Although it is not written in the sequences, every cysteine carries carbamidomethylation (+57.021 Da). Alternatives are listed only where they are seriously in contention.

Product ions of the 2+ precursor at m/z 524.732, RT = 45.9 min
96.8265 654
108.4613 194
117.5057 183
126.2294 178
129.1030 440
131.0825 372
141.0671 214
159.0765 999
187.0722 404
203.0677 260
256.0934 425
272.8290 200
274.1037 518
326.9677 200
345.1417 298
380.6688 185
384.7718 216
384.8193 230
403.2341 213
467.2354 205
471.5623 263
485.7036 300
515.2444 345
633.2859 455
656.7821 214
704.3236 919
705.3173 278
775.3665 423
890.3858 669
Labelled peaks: 403.23 is y4, 633.29 is y6, 704.32 is y7, 775.37 is y8, 890.39 is y9, 159.08 is b2, 274.10 is b3, 345.14 is b4, 129.10 is y1-18, 141.07 is b2-18, 256.09 is b3-18, 131.08 is a2, 187.07 is int(DA), 203.07 is int(SD)
Shortlist:
1) ASDAADDAQGK 90%
Mods: none | Formula: C40H65N13O20 | Protein match: Plant Late Embryo Abundant (LEA) related (lea-1, H2FLL1) | Observed mass: 1047.449 Da

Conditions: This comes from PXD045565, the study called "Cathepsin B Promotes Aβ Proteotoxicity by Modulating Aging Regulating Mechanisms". The material is from Caenorhabditis elegans. Experimental condition: material: whole worm protein extract; extract: anti-Cy5 immunoprecipitation of probe-labelled proteins, gel band 20-70 kDa. Protease for the digest: trypsin. Mass spectrometer Q Exactive, fragmentation HCD.